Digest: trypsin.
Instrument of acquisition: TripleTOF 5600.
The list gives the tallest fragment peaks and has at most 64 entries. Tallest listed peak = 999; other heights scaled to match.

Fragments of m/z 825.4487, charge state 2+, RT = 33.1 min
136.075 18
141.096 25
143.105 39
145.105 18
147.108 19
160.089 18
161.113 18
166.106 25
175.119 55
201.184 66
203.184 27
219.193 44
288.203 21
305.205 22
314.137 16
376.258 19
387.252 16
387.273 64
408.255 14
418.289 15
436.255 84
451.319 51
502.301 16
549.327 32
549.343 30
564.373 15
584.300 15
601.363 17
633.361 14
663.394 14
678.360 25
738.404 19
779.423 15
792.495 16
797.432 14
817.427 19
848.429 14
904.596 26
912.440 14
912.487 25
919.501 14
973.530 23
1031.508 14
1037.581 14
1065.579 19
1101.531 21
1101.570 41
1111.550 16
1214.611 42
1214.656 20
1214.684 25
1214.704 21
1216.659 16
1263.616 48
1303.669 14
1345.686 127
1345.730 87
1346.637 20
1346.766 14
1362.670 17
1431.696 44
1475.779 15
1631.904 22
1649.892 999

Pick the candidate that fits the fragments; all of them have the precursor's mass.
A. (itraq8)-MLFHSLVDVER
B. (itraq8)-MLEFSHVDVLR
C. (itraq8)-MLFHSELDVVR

Best fit: B

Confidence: 99%
Fragment matches:
ion	m/z
y1	175.119
y2	288.203
y3	387.273
a1	408.255
b1	436.255
y4	502.301
b2	549.343
y5	601.363
b10²⁺	738.404
b5	912.487
y9	1101.570
y10	1214.656
b10	1475.779